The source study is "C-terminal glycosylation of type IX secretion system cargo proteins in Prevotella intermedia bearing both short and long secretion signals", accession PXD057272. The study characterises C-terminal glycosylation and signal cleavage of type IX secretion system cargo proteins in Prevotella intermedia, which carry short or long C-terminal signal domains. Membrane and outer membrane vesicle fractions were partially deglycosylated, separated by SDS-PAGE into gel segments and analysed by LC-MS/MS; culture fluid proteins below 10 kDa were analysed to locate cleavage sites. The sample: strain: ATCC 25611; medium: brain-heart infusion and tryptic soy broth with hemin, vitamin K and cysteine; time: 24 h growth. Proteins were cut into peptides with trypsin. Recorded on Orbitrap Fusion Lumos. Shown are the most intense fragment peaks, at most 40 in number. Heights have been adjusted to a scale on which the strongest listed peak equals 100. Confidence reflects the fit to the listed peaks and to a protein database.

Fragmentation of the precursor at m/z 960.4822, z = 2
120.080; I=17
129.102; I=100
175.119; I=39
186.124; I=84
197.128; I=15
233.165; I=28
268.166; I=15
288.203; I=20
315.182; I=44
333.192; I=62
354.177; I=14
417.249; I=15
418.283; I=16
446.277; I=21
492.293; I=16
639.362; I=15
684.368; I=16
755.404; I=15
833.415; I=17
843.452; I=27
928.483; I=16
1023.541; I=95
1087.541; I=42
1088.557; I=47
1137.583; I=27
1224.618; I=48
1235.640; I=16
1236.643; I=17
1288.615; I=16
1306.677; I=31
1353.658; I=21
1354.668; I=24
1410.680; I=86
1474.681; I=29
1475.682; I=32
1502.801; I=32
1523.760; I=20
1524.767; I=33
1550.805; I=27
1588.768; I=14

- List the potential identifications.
  1. GKFIGESNPM(ox)GFFGFIR (high, 90%)

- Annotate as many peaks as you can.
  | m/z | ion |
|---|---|
| 1023.541 | y9-CH4SO |
| 1410.680 | y13-CH4SO |
| 186.124 | b2 |
| 333.192 | b3 |
| 1224.618 | y11-CH4SO |
| 315.182 | b3-H2O |
| 1087.541 | y9 |
| 175.119 | y1 |
| 1524.767 | y14-CH4SO 13C |
| 1475.682 | y13 13C |
| 1474.681 | y13 |
| 1137.583 | y10-CH4SO |
| 843.452 | y7 |
| 1354.668 | y12-CH4SO 13C |
| 446.277 | b4 |
| 1353.658 | y12-CH4SO |
| 1523.760 | y14-CH4SO |
| 288.203 | y2 |
| 120.080 | imm(F) |
| 833.415 | b8 |
| 492.293 | y4 |
| 928.483 | prec-CH4SO++ |
| 1288.615 | y11 |
| 418.283 | a4 |
| 639.362 | y5 |

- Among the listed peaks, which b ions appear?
  b2, b3, b4 and b8.

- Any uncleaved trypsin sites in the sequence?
  1 in total, after K2.